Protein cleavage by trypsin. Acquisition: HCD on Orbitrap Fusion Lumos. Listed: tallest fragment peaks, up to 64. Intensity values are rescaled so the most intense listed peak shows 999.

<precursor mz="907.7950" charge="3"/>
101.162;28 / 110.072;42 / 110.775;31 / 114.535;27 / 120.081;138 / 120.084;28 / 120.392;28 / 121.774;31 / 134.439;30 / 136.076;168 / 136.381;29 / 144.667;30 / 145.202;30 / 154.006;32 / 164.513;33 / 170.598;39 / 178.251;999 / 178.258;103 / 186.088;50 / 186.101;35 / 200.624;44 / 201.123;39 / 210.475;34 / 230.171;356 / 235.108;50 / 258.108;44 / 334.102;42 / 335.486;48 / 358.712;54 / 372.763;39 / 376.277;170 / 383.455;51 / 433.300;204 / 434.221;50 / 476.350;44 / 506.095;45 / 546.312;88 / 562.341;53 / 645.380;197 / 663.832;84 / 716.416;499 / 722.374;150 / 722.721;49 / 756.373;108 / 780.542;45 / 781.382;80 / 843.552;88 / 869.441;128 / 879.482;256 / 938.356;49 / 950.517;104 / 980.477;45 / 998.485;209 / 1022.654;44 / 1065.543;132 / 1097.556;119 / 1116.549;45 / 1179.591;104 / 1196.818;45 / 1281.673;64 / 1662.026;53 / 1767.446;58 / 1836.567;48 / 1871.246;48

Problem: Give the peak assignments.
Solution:
* 376.28 = y1 +K[TMT6plex]
* 433.30 = y2 +G
* 562.34 = y3 +E
* 722.37 = y4 +C[Carbamidomethyl]
* 869.44 = y5 +F
* 998.49 = y6 +E
* 1097.56 = y7 +V
* 1281.67 = y9 +AI
* 546.31 = b4
* 645.38 = b5 +V
* 716.42 = b6 +A
* 879.48 = b7 +Y
* 950.52 = b8 +A
* 1065.54 = b9 +D
* 1179.59 = b10 +N
* 980.48 = y6-H2O
* 186.09 = internal-NA
* 201.12 = internal-TV
* 235.11 = internal-AY
* 120.08 = imm. F
* 136.08 = imm. Y
* 230.17 = whole tag

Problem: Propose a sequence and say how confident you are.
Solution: [TMT6plex]-AGSTVAYADNFNAIVEFC[Carbamidomethyl]EGK[TMT6plex] (0.99)